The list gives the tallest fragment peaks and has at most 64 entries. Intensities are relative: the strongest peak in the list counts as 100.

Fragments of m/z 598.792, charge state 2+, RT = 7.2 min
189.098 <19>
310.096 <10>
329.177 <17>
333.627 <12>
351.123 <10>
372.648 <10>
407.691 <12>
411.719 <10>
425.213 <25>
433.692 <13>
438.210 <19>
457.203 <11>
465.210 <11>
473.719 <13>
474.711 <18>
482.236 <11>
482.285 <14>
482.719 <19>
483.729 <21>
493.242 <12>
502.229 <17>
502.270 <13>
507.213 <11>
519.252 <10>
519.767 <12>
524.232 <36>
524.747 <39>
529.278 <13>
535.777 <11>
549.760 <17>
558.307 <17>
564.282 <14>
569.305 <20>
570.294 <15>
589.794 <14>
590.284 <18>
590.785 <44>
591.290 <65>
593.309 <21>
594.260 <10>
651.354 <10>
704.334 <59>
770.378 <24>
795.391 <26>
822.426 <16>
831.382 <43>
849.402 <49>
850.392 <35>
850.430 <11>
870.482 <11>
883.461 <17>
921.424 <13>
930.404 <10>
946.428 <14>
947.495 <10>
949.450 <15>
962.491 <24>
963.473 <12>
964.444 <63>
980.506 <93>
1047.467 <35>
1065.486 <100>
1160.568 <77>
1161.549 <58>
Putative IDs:
1. ESPLHGTQNTI - very high, 99%
Monoisotopic mass: 1195.5833 Da
Backbone bonds with an ion: 7 of 10
Measured neutral mass: 1195.569 Da
Peptide ends: one end was not made by the enzyme
Order not shown by the fragments: E1-S2, G6-Q8
Peak assignments: 770.378 is y7, 883.461 is y8 +L, 980.506 is y9 +P, 564.282 is b5, 850.392 is b8 +GTQ, 964.444 is b9 +N, 482.719 is b9++, 1065.486 is b10 +T, 329.177 is y3-H2O, 962.491 is y9-H2O, 963.473 is y9-NH3, 482.236 is y9-NH3++, 704.334 is b7-H2O, 946.428 is b9-H2O, 473.719 is b9-H2O++, 1047.467 is b10-H2O, 524.232 is b10-H2O++, 524.747 is b10-NH3++, 589.794 is precursor-H2O++, 590.284 is precursor-NH3++

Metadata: This sample is of Homo sapiens origin. Digestion was done with trypsin. Peptides were fragmented with CID and the spectra were recorded on timsTOF Pro.